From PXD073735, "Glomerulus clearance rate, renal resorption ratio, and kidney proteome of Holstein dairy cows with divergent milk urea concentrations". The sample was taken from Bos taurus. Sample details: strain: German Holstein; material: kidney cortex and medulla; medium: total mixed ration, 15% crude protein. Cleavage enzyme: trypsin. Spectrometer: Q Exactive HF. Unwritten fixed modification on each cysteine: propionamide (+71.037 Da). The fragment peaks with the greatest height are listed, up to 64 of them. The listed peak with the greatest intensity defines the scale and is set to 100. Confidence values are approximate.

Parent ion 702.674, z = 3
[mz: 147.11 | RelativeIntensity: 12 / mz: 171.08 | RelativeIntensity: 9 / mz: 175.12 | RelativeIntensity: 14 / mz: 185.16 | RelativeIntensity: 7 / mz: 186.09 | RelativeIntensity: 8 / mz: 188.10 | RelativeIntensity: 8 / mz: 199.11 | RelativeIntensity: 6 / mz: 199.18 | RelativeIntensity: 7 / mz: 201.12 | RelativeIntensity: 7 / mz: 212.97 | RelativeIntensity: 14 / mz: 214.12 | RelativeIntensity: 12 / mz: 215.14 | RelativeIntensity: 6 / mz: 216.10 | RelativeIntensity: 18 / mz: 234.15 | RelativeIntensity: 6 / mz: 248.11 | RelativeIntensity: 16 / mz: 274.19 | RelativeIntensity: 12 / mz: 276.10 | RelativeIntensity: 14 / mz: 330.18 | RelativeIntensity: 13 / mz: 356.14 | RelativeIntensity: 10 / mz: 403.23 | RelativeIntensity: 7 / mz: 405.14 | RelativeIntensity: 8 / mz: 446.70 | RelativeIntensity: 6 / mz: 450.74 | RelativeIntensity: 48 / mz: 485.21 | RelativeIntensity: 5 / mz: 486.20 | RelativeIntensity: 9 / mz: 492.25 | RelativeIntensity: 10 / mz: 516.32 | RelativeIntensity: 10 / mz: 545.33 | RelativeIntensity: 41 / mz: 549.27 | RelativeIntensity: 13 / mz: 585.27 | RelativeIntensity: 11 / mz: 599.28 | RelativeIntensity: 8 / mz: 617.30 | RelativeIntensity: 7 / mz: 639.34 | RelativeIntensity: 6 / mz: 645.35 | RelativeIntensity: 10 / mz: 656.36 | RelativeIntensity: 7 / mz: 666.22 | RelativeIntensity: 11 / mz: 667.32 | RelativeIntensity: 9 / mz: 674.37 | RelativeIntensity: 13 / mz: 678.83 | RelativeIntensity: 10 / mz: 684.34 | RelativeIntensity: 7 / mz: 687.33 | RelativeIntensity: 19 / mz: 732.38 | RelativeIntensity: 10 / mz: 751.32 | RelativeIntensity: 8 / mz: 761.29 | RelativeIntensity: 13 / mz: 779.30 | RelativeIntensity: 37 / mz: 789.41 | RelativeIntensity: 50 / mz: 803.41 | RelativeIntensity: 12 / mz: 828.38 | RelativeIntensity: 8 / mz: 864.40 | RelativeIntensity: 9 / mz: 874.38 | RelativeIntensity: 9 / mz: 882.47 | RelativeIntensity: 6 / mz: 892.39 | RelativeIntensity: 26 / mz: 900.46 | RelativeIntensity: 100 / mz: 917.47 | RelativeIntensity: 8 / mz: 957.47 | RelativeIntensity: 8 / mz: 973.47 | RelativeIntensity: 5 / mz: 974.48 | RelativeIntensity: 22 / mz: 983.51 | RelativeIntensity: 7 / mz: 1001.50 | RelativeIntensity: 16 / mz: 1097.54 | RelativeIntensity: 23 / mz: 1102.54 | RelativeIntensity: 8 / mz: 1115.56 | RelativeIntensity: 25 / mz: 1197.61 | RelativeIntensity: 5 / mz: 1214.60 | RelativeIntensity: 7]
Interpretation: TCEM[+15.9949]GGLLVNTPEEPTLSK (0.99)
Modifications: oxidation on M4
Matched intensity: 62%
Bond coverage: 13 of 18
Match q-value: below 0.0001
Protein match: Epoxide hydrolase 2 (EPHX2, F6QS88)
Position in protein: 448-466
Organism: Bos taurus
Ions assigned: 147.11 y1, 188.10 internal NT-CO, 199.11 internal TP, 201.12 internal LS, 214.12 internal VN, 215.14 internal TL, 216.10 internal NT, 234.15 y2, 248.11 a2, 276.10 b2, 356.14 internal PEE, 405.14 b3, 450.74 y8++, 492.25 y9-H2O++, 545.33 y5, 549.27 y10-H2O++, 656.36 y6-H2O, 666.22 b6, 667.32 internal PEEPTL, 674.37 y6, 761.29 b7-H2O, 779.30 b7, 803.41 y7, 874.38 b8-H2O, 882.47 y8-H2O, 892.39 b8, 900.46 y8, 983.51 y9-H2O, 1001.50 y9, 1097.54 y10-H2O, 1115.56 y10, 1197.61 y11-NH3